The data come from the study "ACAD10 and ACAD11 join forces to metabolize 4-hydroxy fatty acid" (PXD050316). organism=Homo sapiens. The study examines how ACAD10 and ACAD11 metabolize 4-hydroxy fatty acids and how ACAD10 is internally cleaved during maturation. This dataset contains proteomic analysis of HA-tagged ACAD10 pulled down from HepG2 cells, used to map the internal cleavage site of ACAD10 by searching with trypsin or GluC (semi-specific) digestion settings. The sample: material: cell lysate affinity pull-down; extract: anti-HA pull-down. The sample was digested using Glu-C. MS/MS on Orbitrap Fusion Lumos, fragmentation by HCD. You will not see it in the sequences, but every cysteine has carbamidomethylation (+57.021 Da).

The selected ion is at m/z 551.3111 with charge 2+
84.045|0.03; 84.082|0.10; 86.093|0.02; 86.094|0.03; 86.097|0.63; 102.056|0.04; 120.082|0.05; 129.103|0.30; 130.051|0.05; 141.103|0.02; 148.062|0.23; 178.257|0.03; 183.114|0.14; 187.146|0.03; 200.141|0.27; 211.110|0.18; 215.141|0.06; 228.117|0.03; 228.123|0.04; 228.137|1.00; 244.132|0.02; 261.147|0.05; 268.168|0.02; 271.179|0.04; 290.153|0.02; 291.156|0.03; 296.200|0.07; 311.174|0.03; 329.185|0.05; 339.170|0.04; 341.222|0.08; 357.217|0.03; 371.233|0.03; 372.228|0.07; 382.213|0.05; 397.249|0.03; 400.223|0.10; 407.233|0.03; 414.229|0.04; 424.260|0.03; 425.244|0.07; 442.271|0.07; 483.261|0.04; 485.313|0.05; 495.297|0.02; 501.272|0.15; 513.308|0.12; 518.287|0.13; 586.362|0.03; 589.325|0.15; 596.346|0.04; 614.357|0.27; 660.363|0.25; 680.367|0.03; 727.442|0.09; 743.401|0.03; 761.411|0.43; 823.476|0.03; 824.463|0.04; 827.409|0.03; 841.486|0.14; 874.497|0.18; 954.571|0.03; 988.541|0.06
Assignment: LNITAAKEIE (very high, 99%)
Modifications: none | Calculated monoisotopic mass: 1100.6077 Da | Precursor mass error: -0.1 ppm | Bond coverage: 8 of 9 | Taxon: Homo sapiens | Neutral mass: 1100.608 Da
Assigned peaks:
228.137,b2
86.097,Imm-L/I
761.411,y7
200.141,a2
660.363,y6
148.062,y1
874.497,y8
211.110,b2-NH3
589.325,y5
841.486,b8
518.287,y4
513.308,b5
84.082,Imm-K-NH3
400.223,internal NITA
341.222,b3
442.271,b4
372.228,internal TAAK
425.244,b4-NH3
215.141,internal IT
988.541,y9
130.051,y1-H2O
329.185,internal NIT
485.313,a5
261.147,y2
824.463,b8-NH3
271.179,internal AAK
102.056,Imm-E
954.571,b9
743.401,y7-H2O
84.045,Imm-E-H2O
357.217,internal ITAA
187.146,internal IT-CO
311.174,internal NIT-H2O
371.233,internal KEI
424.260,b4-H2O
823.476,b8-H2O
495.297,b5-H2O
244.132,internal TAA